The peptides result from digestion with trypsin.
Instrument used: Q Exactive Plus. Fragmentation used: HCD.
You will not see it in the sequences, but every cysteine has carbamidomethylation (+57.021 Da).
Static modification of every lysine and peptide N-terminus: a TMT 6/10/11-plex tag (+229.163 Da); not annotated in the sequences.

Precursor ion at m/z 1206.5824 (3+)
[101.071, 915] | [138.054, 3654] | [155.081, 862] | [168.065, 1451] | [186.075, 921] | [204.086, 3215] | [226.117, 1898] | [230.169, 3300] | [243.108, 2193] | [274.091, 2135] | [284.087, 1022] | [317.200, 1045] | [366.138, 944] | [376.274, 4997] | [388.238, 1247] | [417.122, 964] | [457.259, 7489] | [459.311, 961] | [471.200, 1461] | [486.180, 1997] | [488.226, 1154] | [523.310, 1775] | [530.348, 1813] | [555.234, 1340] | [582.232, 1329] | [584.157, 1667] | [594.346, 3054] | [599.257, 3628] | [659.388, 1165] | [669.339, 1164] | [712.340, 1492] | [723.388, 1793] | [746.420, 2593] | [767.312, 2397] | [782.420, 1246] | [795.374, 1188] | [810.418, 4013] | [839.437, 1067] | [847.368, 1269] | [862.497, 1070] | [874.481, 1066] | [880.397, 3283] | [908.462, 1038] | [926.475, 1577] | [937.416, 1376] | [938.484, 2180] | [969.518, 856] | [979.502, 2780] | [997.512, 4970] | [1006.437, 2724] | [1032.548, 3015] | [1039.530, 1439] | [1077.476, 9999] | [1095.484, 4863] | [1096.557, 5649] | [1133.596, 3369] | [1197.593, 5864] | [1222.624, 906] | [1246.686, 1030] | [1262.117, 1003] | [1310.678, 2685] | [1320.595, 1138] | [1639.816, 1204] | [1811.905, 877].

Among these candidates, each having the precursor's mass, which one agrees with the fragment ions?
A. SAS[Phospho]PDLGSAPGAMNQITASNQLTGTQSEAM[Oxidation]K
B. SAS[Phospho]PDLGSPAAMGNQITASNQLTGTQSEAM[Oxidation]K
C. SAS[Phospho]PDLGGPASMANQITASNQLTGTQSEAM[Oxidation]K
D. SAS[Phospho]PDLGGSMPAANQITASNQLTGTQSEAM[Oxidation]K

SAS[Phospho]PDLGSAPGAMNQITASNQLTGTQSEAM[Oxidation]K (A).

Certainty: 99%
Fragment ions:
y1	376.274
y2	523.310
y3	594.346
y4	723.388
y5	810.418
y6	938.484
y7	1039.530
y8	1096.557
y9	1197.593
y10	1310.678
y13	1639.816
y15	1811.905
y22(2+)	1262.117
b1	317.200
b2	388.238
b3	555.234
b5	767.312
b6	880.397
b7	937.416
b9	1095.484
b12	1320.595
y2-64	459.311
y3-64	530.348
y4-64	659.388
y5-64	746.420
y6-64	874.481
y8-64	1032.548
y9-64	1133.596
y10-64	1246.686
b3-98	457.259
b5-98	669.339
b6-98	782.420
b7-98	839.437
b8-98	926.475
b8-18	1006.437
b9-98	997.512
b9-18	1077.476
b12-98	1222.624
internal-PG	155.081
internal-APG	226.117
internal-NQ	243.108
internal-PGAMN	471.200
internal-PGAMNQ	599.257
imm(Q)	101.071
whole tag	230.169